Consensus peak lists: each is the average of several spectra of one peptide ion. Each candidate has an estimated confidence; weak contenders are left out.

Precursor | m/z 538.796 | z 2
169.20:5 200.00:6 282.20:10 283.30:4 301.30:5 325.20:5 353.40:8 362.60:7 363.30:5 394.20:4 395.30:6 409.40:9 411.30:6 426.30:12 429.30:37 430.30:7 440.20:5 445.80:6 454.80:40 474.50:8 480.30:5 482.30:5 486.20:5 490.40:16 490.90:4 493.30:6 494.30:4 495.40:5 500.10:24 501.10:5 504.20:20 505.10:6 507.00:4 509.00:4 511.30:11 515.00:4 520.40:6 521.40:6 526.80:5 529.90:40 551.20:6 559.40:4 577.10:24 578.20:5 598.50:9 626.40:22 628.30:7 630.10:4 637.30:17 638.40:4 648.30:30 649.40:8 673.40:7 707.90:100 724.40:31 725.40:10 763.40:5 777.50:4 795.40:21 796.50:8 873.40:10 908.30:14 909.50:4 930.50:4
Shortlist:
1. PALASHAPQGK [firm]
Modifications: none; Calculated mass: 1075.5774 Da; Share of listed intensity explained: 53%; Bond coverage: 9 of 10; Residues whose order the peaks leave open: P8-Q9
Fragment ions:
ion	m/z
b2	169.20
b3	282.20
a4	325.20
y4	429.30
y4 isotope	430.30
b5	440.20
y9++	454.80
y10++	490.40
y5	500.10
y5 isotope	501.10
p-H2O++	529.90
b6-H2O	559.40
b6	577.10
b6 isotope	578.20
y6	637.30
y6 isotope	638.40
b7	648.30
b7 isotope	649.40
y7	724.40
y7 isotope	725.40
y8-H2O	777.50
y8	795.40
y8 isotope	796.50
b9	873.40
y9	908.30
b10	930.50

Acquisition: Taxonomy: Escherichia coli. Precursor fragmentation: CID. Fragments were measured at unit resolution, so match them within 0.5 m/z.